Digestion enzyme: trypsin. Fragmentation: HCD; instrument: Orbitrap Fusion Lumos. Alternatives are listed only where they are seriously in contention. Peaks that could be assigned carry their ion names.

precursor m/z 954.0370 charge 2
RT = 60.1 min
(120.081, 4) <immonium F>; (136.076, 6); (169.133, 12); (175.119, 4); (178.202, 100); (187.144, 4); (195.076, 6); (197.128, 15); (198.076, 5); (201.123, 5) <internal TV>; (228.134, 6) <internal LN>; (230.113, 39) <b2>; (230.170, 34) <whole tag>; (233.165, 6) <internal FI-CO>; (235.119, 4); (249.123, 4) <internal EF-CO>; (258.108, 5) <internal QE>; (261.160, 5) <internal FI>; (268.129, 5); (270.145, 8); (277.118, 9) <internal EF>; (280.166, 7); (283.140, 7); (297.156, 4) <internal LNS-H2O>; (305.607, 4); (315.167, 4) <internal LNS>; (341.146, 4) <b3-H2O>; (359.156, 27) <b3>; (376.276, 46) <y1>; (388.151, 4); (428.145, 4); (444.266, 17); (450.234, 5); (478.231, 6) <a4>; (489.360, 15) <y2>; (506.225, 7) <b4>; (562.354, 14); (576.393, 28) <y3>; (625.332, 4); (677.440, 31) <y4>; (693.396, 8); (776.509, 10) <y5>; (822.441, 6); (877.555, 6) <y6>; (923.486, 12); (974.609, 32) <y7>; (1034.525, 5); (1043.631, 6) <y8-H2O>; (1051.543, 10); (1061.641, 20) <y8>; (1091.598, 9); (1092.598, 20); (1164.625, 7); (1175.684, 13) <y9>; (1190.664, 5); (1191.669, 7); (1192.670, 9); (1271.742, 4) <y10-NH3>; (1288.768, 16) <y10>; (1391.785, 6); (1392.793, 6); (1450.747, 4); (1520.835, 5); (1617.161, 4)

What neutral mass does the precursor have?
M = (m/z − 1.00728) × 2 = 1906.059 Da.

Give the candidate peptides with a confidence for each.
TQEFILNSPTVTSIK(+229.16) (high, 99%)

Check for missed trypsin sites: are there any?
No, none.

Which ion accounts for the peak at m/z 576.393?
m/z 576.393 is due to y3, that is, the last 3 residues (SIK), charge 1+.